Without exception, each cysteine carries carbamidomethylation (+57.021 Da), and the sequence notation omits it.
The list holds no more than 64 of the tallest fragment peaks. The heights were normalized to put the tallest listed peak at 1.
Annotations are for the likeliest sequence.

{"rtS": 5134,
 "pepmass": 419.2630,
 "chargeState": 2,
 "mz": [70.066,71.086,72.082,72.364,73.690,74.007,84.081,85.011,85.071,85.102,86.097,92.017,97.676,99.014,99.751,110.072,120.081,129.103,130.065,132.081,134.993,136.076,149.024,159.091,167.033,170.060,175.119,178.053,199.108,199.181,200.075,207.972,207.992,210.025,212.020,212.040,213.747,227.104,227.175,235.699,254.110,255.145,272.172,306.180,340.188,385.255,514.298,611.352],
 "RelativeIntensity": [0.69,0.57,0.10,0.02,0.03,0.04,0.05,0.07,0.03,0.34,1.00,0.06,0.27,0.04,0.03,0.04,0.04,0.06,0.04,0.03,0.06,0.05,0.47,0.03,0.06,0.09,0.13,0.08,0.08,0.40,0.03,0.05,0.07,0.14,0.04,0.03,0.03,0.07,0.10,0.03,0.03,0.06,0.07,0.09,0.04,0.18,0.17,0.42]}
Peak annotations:
- 175.119: y1
- 272.172: y2
- 385.255: y3
- 514.298: y4
- 611.352: y5
- 306.180: y5^2
- 227.175: b2
- 255.145: y2-NH3
- 199.181: a2
- 199.108: int PE-CO
- 227.104: int PE
- 340.188: int LPE
- 70.066: P immonium
- 86.097: L/I immonium
Call: LLPELPR
How sure: 0.99
Chemical formula: C39H68N10O10
Precursor mass error: -0.6 ppm
Explained intensity: 53%
Backbone bonds with an ion: 5 of 6
Stretches of unproven order: none

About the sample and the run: The study's record names Leishmania tarentolae and Trypanosoma cruzi cruzi. Digestion: trypsin. Recorded with HCD fragmentation (instrument: Q Exactive).